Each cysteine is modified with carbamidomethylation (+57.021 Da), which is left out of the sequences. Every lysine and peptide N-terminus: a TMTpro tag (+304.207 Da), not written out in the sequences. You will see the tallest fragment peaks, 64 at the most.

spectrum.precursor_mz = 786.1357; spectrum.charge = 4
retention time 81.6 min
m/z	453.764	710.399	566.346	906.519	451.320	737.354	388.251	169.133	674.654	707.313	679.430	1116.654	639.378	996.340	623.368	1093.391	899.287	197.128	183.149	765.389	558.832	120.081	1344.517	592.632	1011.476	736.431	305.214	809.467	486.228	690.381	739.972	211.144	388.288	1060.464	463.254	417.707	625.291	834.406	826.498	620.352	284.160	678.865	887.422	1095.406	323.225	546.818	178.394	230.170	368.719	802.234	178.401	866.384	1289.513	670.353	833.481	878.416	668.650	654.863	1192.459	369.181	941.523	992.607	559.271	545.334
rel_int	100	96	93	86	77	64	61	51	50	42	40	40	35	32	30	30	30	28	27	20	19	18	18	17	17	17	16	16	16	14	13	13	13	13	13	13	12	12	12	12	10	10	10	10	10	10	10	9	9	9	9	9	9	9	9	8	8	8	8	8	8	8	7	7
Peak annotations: 451.320 y1+, 566.346 y2+, 623.368 y3+, 710.399 y4+, 809.467 y5+, 906.519 y6+, 453.764 y6++, 1116.654 y8+, 558.832 y8++, 486.228 b1+, 737.354 b4+, 834.406 b5+, 639.378 b4-H3PO4+, 736.431 b5-H3PO4+, 833.481 b6-H3PO4+, 169.133 int(PV-CO), 183.149 int(PL-CO), 197.128 int(PV), 211.144 int(PL), 284.160 int(PVS), 305.214 intact tag
Proposed sequence: T[+79.9663]PPGPPPPDDDEDDPVPLPVSGDK (90%)
Formula: C123[13C]14H212N27[15N]4O50P | Calculated mass: 3140.5088 Da | Bonds covered: 10 of 23 | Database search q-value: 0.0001 | Protein match: Protein virilizer homolog (VIRMA, Q69YN4) | Precursor neutral mass: 3140.514 Da | Order not fixed by the main ion series: P2-G4, P6-V16, P17-L18

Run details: The analysed material came from Homo sapiens. Urea lysis, reduction/alkylation, LysC/trypsin digestion, TMTpro-18plex labelling, Fe-NTA phosphopeptide enrichment (mini-phos), StageTip desalting; nanoLC on Accucore C18 column, Orbitrap Fusion Lumos with FAIMSpro, high-resolution MS2. The sample: extract: phosphopeptide enrichment (Fe-NTA). Proteolysis: trypsin. Run on Orbitrap Fusion Lumos, fragmented with HCD.